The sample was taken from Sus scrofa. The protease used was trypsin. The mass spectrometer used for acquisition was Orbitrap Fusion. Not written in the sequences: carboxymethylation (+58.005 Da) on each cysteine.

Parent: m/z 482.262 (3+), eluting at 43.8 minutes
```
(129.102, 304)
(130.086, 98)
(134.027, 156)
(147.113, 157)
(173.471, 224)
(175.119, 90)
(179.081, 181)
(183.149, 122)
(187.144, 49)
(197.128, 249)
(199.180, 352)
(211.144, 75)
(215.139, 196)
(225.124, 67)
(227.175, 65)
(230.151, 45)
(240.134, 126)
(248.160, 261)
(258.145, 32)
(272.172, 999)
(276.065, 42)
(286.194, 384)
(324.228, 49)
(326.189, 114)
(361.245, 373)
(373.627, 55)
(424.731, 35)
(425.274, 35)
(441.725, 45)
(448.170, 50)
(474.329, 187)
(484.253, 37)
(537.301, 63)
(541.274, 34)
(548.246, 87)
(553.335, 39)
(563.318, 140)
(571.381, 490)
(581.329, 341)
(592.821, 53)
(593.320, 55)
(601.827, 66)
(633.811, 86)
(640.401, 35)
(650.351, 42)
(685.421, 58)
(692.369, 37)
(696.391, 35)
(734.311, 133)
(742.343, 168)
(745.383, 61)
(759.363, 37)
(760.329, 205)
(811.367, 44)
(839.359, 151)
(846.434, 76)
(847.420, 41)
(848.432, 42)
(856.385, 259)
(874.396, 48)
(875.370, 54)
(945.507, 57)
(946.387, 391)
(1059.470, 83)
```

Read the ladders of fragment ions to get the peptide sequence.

Precursor (3+) at m/z 482.262: neutral mass 1443.764 Da.

y ions read from the C-terminal end; the starting point is water plus a proton (19.018):
y1 147.113: +128.095 = K
y2 248.160: +101.047 = T
y3 361.245: +113.085 = L/I
y4 474.329: +113.084 = L/I
y5 571.381: +97.052 = P
y6 685.421: +114.040 = N
y7 846.434: +161.013 = C(+58.01)
y8 945.507: +99.073 = V
Delta (MH+ - last y): 499.26 = an unresolved gap

Together the steps give [499.26 Da]VCNPLLTK, with each open stretch written as its mass. Read L as L or I.

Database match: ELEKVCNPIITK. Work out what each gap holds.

499.26: ELEK, 499.264 by calculation
Total: 1443.764 Da calculated, 1443.764 Da from the precursor.

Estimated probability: 0.99
What each peak is:
129.10: y1-H2O
130.09: y1-NH3
147.11: y1
215.14: a2
225.12: b2-H2O
230.15: y2-H2O
248.16: y2
286.19: y5²⁺
324.23: internal PII
361.25: y3
425.27: internal PIIT
474.33: y4
537.30: y9²⁺
571.38: y5
581.33: b5-H2O
592.82: y10-H2O²⁺
593.32: y10-H2O²⁺ 13C
601.83: y10²⁺
685.42: y6
742.34: b6-H2O
846.43: y7
856.39: b7-H2O
874.40: b7
945.51: y8